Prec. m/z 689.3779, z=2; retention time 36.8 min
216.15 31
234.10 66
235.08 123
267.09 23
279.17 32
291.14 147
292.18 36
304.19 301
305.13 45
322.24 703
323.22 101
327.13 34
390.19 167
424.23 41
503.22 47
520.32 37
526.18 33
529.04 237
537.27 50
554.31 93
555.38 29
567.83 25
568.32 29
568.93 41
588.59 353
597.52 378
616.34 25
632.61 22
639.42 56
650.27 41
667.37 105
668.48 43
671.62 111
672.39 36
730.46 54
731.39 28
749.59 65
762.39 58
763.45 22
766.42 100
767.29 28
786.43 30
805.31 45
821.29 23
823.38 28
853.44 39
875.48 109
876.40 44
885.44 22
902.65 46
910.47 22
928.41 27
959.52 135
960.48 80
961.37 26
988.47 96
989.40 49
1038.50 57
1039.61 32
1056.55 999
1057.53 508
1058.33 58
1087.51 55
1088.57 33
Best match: AIHPGGDNLIVGSK
Estimated confidence: high
PTMs: none | Chemical formula: C60H100N18O19 | Precursor error: +0.0 ppm | Intensity explained: 67% | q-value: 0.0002 | Observed mass: 1376.741 Da | Cleavage: one end was not made by the enzyme
Assigned peaks: 216.15: y2-H2O | 234.10: y2 | 291.14: y3 | 304.19: b3-H2O | 322.24: b3 | 390.19: y4 | 503.22: y5 | 529.04: y11 2+ | 597.52: y12 2+ | 616.34: y6 | 730.46: y7 | 731.39: y7 isotope | 762.39: b8 | 763.45: b8 isotope | 875.48: b9 | 876.40: b9 isotope | 885.44: y9-NH3 | 959.52: y10 | 988.47: b10 | 989.40: b10 isotope | 1038.50: y11-H2O | 1056.55: y11 | 1057.53: y11 isotope | 1087.51: b11 | 1088.57: b11 isotope

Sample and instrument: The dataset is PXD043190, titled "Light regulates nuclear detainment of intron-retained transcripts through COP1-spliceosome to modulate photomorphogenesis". Organism(s): Arabidopsis thaliana. Recorded for this sample: genotype: DCS6 overexpression (YFP tag); treatment: immunoprecipitation bait DCS6 (YFP tag). Cleavage enzyme: trypsin. MS/MS on Orbitrap Fusion, fragmentation by HCD. Expect fragment mass errors of up to 0.5 m/z.